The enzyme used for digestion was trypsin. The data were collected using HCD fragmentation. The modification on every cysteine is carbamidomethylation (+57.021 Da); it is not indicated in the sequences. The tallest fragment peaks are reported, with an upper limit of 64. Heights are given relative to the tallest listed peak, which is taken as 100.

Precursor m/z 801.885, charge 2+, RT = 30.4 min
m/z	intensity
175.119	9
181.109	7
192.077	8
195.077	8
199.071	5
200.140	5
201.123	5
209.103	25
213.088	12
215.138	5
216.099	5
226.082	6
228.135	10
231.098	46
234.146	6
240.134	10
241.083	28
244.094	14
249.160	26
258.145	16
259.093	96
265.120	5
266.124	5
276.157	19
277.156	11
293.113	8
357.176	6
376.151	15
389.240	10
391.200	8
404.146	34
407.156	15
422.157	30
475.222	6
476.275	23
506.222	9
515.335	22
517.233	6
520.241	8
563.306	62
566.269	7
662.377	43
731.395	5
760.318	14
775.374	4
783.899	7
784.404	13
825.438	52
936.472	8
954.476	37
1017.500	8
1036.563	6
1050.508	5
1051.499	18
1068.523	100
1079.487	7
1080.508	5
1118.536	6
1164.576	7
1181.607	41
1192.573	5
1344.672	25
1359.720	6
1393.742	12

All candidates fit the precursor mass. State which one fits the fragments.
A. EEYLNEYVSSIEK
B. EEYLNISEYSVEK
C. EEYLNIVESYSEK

A, which is EEYLNEYVSSIEK. Matches among the b and y ions: 12 for A, 7 for B and 7 for C.

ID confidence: 99%
Ion assignments:
1068.523: y9
259.093: b2
563.306: y5
825.438: y7
231.098: a2
662.377: y6
1181.607: y10
954.476: y8
404.146: b3-H2O
422.157: b3
241.083: b2-H2O
249.160: internal YL-CO
1344.672: y11
476.275: y4
276.157: y2
1051.499: y9-NH3
258.145: y2-H2O
407.156: internal NEY
760.318: b6-H2O
244.094: internal NE
277.156: internal YL
228.135: internal LN
389.240: y3
293.113: internal EY
936.472: y8-H2O
391.200: internal YLN
520.241: internal EYLN
1164.576: y10-NH3
357.176: internal LNE
226.082: internal NE-H2O
517.233: b4-H2O
200.140: internal LN-CO
1050.508: y9-H2O
265.120: internal EY-CO
216.099: internal NE-CO
201.123: internal SI